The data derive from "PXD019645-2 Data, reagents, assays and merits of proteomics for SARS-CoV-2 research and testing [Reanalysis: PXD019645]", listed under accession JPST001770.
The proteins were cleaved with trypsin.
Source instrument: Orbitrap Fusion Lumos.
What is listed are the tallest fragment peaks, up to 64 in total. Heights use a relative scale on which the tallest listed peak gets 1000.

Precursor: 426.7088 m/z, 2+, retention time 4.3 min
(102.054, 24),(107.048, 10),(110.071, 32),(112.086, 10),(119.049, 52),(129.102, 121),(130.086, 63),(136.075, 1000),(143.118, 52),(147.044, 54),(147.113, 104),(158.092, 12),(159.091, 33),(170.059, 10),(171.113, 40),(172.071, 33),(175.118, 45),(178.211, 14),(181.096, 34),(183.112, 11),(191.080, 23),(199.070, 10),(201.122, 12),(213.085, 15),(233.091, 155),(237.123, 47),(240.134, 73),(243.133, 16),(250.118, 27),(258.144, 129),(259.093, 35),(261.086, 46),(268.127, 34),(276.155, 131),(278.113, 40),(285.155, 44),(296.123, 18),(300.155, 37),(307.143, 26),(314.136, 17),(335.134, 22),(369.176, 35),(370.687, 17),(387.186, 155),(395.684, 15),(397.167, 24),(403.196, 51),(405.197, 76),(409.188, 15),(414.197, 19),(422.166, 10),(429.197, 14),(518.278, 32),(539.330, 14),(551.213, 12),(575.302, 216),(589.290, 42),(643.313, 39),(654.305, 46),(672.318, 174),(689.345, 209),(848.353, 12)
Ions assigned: immonium E (102.05), y1-H2O (129.10), y1-NH3 (130.09), immonium Y (136.08), int(GL-CO) (143.12), y1 (147.11), int(GL) (171.11), int(NG) (172.07), int(LE) (243.13), a2 (250.12), y2-H2O (258.14), int(EE) (259.09), b2-NH3 (261.09), y2 (276.16), b2 (278.11), int(NGL) (285.16), int(GLE) (300.16), a3 (307.14), b3 (335.13), y3-H2O (387.19), y3 (405.20), int(NGLE) (414.20), int(GLEE) (429.20), y4 (518.28), y5 (575.30), y6-NH3 (672.32), y6 (689.35)
Top hit: YNGLEEK
Match confidence: 0.99
Molecular formula: C37H57N9O14
Intensity explained: 73%
Backbone bonds with an ion: 6 of 6
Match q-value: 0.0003